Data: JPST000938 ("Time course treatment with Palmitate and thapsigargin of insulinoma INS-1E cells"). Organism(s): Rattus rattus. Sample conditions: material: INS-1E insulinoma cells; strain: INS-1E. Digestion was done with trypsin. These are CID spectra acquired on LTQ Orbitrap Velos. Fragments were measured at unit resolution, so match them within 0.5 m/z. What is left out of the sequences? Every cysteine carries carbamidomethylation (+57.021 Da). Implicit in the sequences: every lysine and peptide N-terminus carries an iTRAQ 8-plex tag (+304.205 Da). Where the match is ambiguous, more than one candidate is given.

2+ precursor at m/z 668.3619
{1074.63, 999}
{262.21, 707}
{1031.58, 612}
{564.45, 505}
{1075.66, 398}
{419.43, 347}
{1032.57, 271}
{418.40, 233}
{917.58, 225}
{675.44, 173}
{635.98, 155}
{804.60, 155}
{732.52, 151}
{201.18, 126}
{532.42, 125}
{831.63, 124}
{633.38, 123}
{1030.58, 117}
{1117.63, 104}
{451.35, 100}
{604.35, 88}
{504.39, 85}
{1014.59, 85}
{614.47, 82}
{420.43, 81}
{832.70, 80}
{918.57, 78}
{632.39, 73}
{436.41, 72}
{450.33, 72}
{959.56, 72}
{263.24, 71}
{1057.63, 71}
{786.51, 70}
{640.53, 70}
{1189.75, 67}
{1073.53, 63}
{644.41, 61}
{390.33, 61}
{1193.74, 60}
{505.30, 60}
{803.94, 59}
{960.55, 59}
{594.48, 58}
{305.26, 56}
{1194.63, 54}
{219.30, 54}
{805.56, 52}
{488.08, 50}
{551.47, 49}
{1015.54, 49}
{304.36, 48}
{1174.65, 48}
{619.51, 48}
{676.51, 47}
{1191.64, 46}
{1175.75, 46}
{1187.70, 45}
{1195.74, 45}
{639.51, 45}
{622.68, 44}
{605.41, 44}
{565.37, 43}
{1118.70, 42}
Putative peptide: NLEAVQDSR
Estimated probability: 99%
Other candidates: none
Modified residues: only the fixed ones
Elemental formula: C48[13C]7H94N17[15N]O20
Calculated monoisotopic mass: 1334.7097 Da
Error: -0.3 ppm
Share of listed intensity explained: 52%
Marked peaks: 262.21 (y2); 419.43 (b1); 420.43 (b1 iso1); 504.39 (a2); 532.42 (b2); 604.35 (y5); 605.41 (y5 iso1); 633.38 (a3); 644.41 (b3-NH3); 675.44 (y6); 676.51 (y6 iso1); 732.52 (b4); 786.51 (y7-H2O); 804.60 (y7); 805.56 (y7 iso1); 831.63 (b5); 832.70 (b5 iso1); 917.58 (y8); 918.57 (y8 iso1); 959.56 (b6); 1057.63 (b7-NH3); 1074.63 (b7); 1075.66 (b7 iso1)